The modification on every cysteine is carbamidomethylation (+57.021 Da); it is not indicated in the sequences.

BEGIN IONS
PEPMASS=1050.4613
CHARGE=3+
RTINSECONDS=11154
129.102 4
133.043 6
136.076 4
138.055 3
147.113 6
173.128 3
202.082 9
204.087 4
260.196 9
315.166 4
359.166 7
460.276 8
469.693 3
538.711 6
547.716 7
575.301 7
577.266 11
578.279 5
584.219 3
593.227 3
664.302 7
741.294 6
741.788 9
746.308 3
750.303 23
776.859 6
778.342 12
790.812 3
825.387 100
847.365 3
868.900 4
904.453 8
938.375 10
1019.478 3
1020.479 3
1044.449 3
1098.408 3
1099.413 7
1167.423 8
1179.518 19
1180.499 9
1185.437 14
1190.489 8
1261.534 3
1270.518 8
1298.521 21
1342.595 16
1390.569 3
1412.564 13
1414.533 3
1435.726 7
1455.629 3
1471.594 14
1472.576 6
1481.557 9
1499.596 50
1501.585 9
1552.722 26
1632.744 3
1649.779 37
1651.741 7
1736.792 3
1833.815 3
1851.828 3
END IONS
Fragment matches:
129.102  y_1-H2O+
133.043  Imm-C(cam)
136.076  Imm-Y
147.113  y_1+
202.082  int SN
260.196  y_2+
315.166  int SIN
359.166  b_3+
460.276  y_4+
469.693  b_8++
575.301  y_5+
577.266  b_5+
584.219  b_10-H2O++
593.227  b_10++
664.302  b_6+
741.294  b_13-H2O++
741.788  b_13-NH3++
750.303  b_13++
776.859  y_13++
778.342  b_7+
825.387  y_14++
847.365  b_15++
868.900  y_15++
904.453  y_8+
938.375  b_8+
1019.478  y_9+
1020.479  y_9+ isotope
1044.449  p-NH3+++
1098.408  b_9+
1099.413  b_9+ isotope
1167.423  b_10-H2O+
1179.518  y_10+
1185.437  b_10+
1270.518  a_11+
1298.521  b_11+
1342.595  y_11+
1412.564  b_12+
1471.594  a_13+
1499.596  b_13+
1552.722  y_13+
1632.744  y_14-NH3+
1649.779  y_14+
1736.792  y_15+
1833.815  y_16-NH3+
Possible sequences:
  RSDFASNCCSINSPPLYCDSEIDAELK isolated at M+1	90%
Mods: only the fixed ones
Theoretical neutral mass: 3147.3584 Da
Cleavages seen: 20 of 26
Precursor neutral mass: 3148.362 Da (M+1 peak)

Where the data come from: In terms of species, the sample is from Homo sapiens. Experimental condition: fraction: 01. Fragmentation method: HCD.